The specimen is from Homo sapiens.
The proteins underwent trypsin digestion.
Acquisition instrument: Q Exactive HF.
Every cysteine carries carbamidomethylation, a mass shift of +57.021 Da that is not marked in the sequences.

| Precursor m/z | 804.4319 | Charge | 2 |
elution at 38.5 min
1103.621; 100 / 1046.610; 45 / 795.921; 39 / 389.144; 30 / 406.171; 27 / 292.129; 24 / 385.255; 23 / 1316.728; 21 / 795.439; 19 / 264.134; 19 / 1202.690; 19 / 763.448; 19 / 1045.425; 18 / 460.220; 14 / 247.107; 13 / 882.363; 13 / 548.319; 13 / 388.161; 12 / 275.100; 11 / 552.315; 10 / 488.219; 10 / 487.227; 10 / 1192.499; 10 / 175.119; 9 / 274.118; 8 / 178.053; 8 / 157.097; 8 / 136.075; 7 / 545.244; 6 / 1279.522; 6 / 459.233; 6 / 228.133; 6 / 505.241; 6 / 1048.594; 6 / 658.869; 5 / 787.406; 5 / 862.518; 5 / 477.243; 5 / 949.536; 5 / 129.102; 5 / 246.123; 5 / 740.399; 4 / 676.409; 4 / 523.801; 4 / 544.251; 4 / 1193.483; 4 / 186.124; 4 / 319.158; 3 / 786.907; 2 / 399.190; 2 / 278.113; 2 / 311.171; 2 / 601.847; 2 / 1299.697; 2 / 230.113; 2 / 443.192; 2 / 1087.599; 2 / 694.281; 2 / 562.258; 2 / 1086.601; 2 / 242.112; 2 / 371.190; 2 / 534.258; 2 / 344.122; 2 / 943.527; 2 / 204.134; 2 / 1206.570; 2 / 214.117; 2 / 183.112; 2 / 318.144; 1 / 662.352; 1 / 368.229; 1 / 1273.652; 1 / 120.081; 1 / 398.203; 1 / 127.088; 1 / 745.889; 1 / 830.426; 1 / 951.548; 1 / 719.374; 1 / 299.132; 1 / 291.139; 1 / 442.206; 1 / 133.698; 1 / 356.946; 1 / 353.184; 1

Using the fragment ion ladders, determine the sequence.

The neutral mass of the precursor (m/z 804.4319, 2+) is 1606.849 Da.

y ions in order from the C-terminus, measured from water plus a proton (19.018):
y1 175.119: +156.101 = R
y3 385.255: +210.136 = possibly L/I + P
y4 548.319: +163.064 = Y
y5 676.409: +128.090 = K
y6 763.448: +87.039 = S
y7 862.518: +99.070 = V
y8 949.536: +87.018 = S
y10 1103.621: +154.085 = possibly G + P
y11 1202.690: +99.069 = V
y12 1316.728: +114.038 = N
The whole peptide (MH+) lies 291.13 above the last y ion, matching possibly Q + Y

b ladder from the N-terminus, baseline proton = 1.007:
b2 292.129: +291.122 = possibly Q + Y
b3 406.171: +114.042 = N
b4 505.241: +99.070 = V
b5 562.258: +57.017 = G

b 562.258 plus y 949.536 differs from the neutral mass plus two protons by 97.07 = P

So far the sequence reads [291.122 Da]NVGPSVSKY[210.136 Da]R, with masses in place of the unread parts.

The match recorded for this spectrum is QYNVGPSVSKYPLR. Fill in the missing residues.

QY accounts for the 291.122 gap (calc. 291.122).
PL accounts for the 210.136 gap (calc. 210.137).
The whole peptide comes to 1606.847 Da, against 1606.849 measured.

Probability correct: 99%
Marked peaks: 1103.621 y10; 1046.610 y9; 795.921 prec-17^2; 389.144 b3-17; 406.171 b3; 292.129 b2; 385.255 y3; 1316.728 y12; 264.134 a2; 1202.690 y11; 763.448 y6; 548.319 y4; 388.161 b3-18; 275.100 b2-17; 552.315 y10^2; 488.219 b4-17; 487.227 b4-18; 175.119 y1; 274.118 b2-18; 157.097 internal-VG; 136.075 immonium Y; 505.241 b4; 658.869 y12^2; 862.518 y7; 477.243 a4; 949.536 y8; 129.102 internal-VG-28; 740.399 y13^2; 676.409 y5; 523.801 y9^2; 544.251 b5-18; 186.124 internal-NV-28; 278.113 internal-YN; 601.847 y11^2; 1299.697 y12-17; 1087.599 y10-17 isotope; 562.258 b5; 1086.601 y10-17; 242.112 internal-GPS; 371.190 internal-PSVS; 1206.570 b11-17; 214.117 internal-NV; 662.352 internal-PSVSKY; 368.229 y3-17